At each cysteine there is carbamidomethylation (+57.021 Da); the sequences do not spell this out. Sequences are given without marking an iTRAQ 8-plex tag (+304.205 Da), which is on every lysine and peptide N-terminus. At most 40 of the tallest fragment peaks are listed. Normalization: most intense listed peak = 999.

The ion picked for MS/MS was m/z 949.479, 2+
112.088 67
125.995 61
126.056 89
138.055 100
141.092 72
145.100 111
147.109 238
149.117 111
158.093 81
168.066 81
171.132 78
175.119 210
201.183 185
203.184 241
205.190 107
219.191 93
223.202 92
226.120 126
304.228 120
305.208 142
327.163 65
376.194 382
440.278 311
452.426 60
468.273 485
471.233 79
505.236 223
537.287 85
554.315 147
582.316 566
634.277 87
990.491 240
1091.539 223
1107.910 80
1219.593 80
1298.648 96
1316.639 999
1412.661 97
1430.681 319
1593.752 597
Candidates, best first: {"YNPQTGSVLEEGSGR": "99%"}
Modified residues: only the fixed ones
Elemental formula: C73[13C]7H128N23[15N]O29
Calculated mass: 1896.9484 Da
Matched intensity: 63%
Order taken from the database: G6-L9, G12-G14
Peak identities: 112.088 R-NH3 immonium, 158.093 y1-NH3, 175.119 y1, 226.120 internal PQ, 327.163 internal PQT, 376.194 y4, 440.278 a1, 468.273 b1, 505.236 y5, 554.315 a2, 582.316 b2, 634.277 y6, 990.491 y10, 1091.539 y11, 1219.593 y12, 1298.648 y13-H2O, 1316.639 y13, 1412.661 y14-H2O, 1430.681 y14

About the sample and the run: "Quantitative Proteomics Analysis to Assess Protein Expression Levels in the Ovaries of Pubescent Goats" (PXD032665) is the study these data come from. Taxon: Capra hircus. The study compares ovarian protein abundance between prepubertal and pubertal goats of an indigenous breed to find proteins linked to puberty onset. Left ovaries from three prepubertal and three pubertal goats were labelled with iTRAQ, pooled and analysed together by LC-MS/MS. Recorded for this sample: strain: Anhui white goat; material: ovary; itraq mix: prepubertal and pubertal ovaries. The peptides come from proteins digested with trypsin. Instrument: Q Exactive HF.